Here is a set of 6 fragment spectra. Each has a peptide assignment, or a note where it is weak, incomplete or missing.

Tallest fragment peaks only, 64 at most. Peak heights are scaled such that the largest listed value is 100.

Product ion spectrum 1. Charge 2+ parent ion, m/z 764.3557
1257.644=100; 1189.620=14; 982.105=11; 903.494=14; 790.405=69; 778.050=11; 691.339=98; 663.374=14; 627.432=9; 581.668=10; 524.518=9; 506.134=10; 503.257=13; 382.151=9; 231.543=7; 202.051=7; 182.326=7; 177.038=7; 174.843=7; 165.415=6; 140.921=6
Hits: unknown
Neutral mass: 1526.697 Da

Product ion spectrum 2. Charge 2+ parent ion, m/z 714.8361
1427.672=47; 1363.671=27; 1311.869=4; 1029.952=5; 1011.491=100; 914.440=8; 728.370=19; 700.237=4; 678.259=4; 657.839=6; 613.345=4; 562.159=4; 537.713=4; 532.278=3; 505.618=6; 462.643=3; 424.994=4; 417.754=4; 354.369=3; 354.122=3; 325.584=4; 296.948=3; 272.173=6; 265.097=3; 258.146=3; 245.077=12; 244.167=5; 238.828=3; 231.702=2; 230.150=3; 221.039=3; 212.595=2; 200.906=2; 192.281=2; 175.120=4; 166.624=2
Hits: not identified
Neutral mass: 1427.658 Da

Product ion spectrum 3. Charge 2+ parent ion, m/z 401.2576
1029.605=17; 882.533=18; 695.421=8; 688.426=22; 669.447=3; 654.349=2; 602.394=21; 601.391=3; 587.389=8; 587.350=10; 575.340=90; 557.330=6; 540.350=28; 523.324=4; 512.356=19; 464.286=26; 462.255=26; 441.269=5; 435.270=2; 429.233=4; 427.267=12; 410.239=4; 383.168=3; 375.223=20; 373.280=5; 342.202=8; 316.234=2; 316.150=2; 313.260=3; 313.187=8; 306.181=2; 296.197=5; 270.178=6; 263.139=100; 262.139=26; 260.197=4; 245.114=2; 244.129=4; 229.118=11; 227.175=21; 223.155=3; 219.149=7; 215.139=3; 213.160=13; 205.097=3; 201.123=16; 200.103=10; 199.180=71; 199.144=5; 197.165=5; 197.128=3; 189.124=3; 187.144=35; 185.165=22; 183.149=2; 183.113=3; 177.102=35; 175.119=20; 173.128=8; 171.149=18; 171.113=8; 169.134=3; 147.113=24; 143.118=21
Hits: {"LILSLDK": "90%"}
Modified residues: none; Neutral mass: 800.501 Da
Fragment annotation:
575.340 → y_5
199.180 → a_2
262.139 → y_2
462.255 → y_4
147.113 → y_1
688.426 → y_6
227.175 → b_2
375.223 → y_3
557.330 → y_5-H2O
429.233 → int(LSLD)
244.129 → y_2-H2O
316.150 → int(SLD)
245.114 → y_2-NH3

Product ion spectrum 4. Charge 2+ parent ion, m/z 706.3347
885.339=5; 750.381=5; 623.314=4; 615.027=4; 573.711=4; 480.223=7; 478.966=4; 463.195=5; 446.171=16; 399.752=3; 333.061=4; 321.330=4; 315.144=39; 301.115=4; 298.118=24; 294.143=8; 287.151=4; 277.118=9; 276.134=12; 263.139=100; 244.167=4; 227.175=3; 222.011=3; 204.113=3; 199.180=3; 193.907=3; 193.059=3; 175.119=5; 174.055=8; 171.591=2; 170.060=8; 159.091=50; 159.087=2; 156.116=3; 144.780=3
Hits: not identified
Neutral mass: 1410.655 Da

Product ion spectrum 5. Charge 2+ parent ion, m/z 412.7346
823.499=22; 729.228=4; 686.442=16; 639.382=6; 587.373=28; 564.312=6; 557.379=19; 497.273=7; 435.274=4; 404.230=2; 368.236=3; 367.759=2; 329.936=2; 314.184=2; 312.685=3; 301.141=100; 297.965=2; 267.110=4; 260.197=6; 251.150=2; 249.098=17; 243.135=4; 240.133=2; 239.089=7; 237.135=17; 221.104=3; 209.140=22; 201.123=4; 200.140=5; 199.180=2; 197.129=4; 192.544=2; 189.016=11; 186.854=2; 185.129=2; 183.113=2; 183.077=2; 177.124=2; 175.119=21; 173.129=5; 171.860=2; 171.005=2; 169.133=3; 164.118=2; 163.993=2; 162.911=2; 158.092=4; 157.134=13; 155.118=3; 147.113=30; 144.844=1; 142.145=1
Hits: no confident match
Neutral mass: 823.455 Da

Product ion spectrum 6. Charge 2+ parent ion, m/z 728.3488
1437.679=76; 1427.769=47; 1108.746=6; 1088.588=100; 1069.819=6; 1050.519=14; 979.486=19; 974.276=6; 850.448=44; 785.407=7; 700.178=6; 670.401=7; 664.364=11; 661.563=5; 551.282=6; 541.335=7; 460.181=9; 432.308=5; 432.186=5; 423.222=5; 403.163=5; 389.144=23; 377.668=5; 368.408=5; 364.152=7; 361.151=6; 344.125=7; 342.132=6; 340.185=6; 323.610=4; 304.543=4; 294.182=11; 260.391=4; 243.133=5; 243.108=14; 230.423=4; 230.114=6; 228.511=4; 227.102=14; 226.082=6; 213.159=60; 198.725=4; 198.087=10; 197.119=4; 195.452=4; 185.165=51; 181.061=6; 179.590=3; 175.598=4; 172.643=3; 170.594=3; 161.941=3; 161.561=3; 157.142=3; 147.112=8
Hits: none found
Neutral mass: 1454.683 Da

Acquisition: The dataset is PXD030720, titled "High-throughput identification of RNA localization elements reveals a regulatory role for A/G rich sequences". The sample material stems from Mus musculus. Desthiobiotinylated in vitro transcribed RNA probes on streptavidin beads incubated with differentiated CAD or N2a cell lysate; eluates TCA-precipitated, microwave-assisted trypsin digestion; nanoAcquity UPLC with Q Exactive, HCD; MaxQuant label-free. The protein sample was treated with trypsin for digestion. Tandem mass spectra were obtained on Q Exactive HF. Fragment peaks have been charge-reduced to 1+ wherever their charge could be determined.